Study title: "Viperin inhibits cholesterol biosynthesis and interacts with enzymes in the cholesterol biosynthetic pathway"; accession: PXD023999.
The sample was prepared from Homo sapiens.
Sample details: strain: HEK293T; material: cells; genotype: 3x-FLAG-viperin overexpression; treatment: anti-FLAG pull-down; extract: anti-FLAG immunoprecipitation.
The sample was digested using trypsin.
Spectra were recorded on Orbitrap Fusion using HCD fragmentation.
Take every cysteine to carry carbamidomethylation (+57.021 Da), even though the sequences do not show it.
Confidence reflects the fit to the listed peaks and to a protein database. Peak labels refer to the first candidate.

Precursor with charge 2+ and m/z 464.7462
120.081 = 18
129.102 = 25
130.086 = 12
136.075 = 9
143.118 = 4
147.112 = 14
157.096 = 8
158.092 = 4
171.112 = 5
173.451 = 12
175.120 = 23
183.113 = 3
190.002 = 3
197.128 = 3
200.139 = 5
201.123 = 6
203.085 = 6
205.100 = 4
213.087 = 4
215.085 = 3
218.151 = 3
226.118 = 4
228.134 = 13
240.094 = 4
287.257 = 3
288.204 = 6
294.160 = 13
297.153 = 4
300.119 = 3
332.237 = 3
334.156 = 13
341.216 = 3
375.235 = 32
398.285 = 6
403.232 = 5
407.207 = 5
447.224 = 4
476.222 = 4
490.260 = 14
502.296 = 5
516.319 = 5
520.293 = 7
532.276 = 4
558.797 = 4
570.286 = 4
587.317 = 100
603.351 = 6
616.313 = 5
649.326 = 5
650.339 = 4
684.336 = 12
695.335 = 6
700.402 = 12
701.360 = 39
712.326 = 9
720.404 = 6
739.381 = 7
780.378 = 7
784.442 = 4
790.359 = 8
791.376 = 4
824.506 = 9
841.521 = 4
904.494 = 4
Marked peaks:
y_1	175.120
y_2	288.204
y_3	375.235
y_4	490.260
y_5	587.317
y_5^2	294.160
y_6	701.360
b_3	228.134
y_1-NH3	158.092
y_5-NH3	570.286
y_6-NH3	684.336
a_3	200.139
int(GI-CO)	143.118
int(GI)	171.112
int(SL-H2O)	183.113
int(SL)	201.123
int(PD)	213.087
int(PDS)	300.119
Putative IDs:
1) GGINPDSLR | almost certain
Modified residues: none
Monoisotopic mass: 927.4774 Da
Matched intensity: 49%
Cleavages seen: 6 of 8
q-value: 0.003
Termini: one end was not made by the enzyme
Stretches of unproven order: G1-I3